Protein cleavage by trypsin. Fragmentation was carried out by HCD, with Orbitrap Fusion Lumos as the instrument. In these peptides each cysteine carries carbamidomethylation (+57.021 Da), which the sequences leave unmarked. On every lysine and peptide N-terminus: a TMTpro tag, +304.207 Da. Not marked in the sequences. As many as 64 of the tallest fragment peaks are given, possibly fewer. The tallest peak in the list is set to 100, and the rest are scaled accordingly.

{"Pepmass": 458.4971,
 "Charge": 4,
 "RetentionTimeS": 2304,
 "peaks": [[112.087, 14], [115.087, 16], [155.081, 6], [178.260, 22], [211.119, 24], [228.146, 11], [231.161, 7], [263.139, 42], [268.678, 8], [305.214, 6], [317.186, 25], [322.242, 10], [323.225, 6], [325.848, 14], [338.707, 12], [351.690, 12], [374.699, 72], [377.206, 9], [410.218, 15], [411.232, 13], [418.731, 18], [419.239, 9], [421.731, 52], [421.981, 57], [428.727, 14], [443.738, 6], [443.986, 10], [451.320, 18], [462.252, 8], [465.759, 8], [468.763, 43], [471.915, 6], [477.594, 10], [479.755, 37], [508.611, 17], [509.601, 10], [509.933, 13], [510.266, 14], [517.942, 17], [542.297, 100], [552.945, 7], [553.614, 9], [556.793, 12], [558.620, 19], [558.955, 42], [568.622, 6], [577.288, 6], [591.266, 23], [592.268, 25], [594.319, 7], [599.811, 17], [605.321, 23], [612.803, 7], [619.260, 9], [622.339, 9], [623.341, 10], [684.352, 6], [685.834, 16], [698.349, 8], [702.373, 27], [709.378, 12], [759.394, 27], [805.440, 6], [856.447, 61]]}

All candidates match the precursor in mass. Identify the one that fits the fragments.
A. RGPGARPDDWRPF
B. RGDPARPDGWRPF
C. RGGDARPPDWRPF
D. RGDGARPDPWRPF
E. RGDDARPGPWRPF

E
The b and y ion matches total 5 for A, 7 for B, 5 for C, 10 for D and 17 for E.

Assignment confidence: 0.99
Peak assignments:
112.087: immonium R-NH3
155.081: internal PG
228.146: internal AR
231.161: b1++
263.139: y2
305.214: cleaved tag
317.186: b3++
325.848: b6+++
351.690: y5++
374.699: b4++
377.206: b8+++
410.218: b5++
419.239: y3
428.727: y7++
479.755: b6-NH3++
542.297: y9++
556.793: b8-NH3++
594.319: internal PGPWR
599.811: y10++
605.321: y4
685.834: y12++
702.373: y5
759.394: y6
856.447: y7